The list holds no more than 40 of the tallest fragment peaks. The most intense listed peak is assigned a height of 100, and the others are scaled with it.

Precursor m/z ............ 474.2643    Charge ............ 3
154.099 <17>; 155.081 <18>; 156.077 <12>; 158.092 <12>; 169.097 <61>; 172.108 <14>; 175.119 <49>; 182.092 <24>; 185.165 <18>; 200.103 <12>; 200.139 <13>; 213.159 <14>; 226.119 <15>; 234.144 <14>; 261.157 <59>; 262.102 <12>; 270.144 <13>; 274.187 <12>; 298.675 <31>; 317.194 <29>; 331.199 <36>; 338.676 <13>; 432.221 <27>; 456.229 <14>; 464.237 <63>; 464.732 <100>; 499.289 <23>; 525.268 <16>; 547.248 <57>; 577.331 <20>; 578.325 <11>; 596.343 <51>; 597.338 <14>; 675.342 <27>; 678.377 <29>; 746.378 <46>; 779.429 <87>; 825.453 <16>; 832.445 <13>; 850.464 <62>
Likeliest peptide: KKEEAPAAPPAPSK - probable
Modified residues: none; Formula: C63H105N17O20; Calculated monoisotopic mass: 1419.7722 Da; Bond coverage: 4 of 13; Observed mass: 1419.771 Da; Residues the ladder does not order: K1-A8, P10-A11, S13-K14
Assigned peaks:
- 234.144: y2
- 331.199: y3
- 499.289: y5
- 596.343: y6
- 298.675: y6(2+)
- 825.453: b8

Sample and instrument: Protease for the digest: trypsin. Spectra were acquired by HCD fragmentation; the instrument was Orbitrap Exploris 240.